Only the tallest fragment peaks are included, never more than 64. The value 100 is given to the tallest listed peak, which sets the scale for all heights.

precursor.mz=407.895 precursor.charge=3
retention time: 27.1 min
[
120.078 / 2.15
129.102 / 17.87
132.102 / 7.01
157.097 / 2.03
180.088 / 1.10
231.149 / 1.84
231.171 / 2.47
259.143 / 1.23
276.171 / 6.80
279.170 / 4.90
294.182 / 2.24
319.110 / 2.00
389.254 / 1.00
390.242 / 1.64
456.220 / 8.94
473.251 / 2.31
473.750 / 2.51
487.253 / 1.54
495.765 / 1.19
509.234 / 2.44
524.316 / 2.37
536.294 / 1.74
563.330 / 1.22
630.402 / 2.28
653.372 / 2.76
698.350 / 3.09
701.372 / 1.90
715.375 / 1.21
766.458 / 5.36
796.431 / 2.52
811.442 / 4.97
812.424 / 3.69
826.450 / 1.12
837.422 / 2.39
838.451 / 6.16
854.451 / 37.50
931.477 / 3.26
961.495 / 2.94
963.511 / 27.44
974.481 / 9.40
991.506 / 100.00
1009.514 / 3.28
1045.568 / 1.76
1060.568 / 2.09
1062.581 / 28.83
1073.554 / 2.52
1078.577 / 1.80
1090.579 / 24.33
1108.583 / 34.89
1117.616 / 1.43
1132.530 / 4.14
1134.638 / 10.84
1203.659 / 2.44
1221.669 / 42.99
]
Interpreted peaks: 132.102 y1, 157.097 a2, 231.171 y2, 456.220 b4, 487.253 b8-H2O 2+, 536.294 internal LERH, 653.372 y5, 698.350 b6, 766.458 y6, 826.450 a7, 837.422 b7-NH3, 854.451 b7, 963.511 a8, 974.481 b8-NH3, 991.506 b8, 1062.581 a9, 1073.554 b9-NH3, 1090.579 b9, 1117.616 y9-NH3, 1134.638 y9, 1221.669 parent
Interpretation: SPRDLERHVL (prob. 99%)
Mods: none
Chemical formula: C52H88N18O16
Calculated mass: 1220.6626 Da
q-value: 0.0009
Species: Homo sapiens
Neutral mass: 1220.663 Da
Residues the ladder does not order: P2-D4

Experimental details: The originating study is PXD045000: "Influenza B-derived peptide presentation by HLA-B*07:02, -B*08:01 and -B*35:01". Taxonomy: Homo sapiens. The peptides under study were measured in the absence of a protease digestion step. Instrument for these spectra: Q Exactive.